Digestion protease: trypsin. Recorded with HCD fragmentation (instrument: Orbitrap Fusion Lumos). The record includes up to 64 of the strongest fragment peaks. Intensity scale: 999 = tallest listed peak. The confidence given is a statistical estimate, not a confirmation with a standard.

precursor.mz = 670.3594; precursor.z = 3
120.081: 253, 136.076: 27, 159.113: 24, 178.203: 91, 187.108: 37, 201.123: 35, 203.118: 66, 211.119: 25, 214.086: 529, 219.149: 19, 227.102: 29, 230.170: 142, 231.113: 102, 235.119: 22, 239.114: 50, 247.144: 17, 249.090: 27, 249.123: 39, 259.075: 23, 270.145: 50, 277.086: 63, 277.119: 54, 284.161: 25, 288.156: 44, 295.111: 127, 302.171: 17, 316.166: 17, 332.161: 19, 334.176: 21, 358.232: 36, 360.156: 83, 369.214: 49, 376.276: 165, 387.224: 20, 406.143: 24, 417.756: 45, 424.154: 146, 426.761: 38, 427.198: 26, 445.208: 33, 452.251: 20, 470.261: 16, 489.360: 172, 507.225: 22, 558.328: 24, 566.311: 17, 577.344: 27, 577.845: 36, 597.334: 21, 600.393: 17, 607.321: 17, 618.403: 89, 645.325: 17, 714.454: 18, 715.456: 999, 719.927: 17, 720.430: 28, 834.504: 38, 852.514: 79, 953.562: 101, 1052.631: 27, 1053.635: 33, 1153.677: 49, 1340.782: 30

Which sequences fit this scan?
FM(+15.99)EFVSVTVTHPELK(+229.16)
Conf.: 99%
Lower-ranked matches: -

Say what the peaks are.
m/z 120.08: imm(F)
m/z 159.11: internal VS-CO
m/z 187.11: internal VS
m/z 201.12: internal VT
m/z 211.12: internal TH-CO
m/z 219.15: internal FV-CO
m/z 227.10: internal PE
m/z 230.17: whole tag
m/z 231.11: b2-CH4SO
m/z 235.12: internal HP
m/z 239.11: internal TH
m/z 247.14: internal FV
m/z 249.09: internal M(+15.99)E-CO
m/z 249.12: internal EF-CO
m/z 259.08: internal M(+15.99)E-H2O
m/z 270.15: internal SVT-H2O
m/z 277.09: internal M(+15.99)E
m/z 277.12: internal EF
m/z 284.16: internal TVT-H2O
m/z 288.16: internal SVT
m/z 295.11: b2
m/z 302.17: internal TVT
m/z 316.17: internal FVS-H2O
m/z 334.18: internal FVS
m/z 358.23: y4++
m/z 360.16: b3-CH4SO
m/z 376.28: y1
m/z 387.22: internal VSVT
m/z 406.14: b3-H2O
m/z 417.76: y5-H2O++
m/z 424.15: b3
m/z 426.76: y5++
m/z 489.36: y2
m/z 507.23: b4-CH4SO
m/z 577.34: y8++
m/z 577.85: y8++ M+1
m/z 600.39: y3-H2O
m/z 618.40: y3
m/z 715.46: y4
m/z 719.93: y11++
m/z 720.43: y11++ M+1
m/z 834.50: y5-H2O
m/z 852.51: y5
m/z 953.56: y6
m/z 1052.63: y7
m/z 1053.64: y7 M+1
m/z 1153.68: y8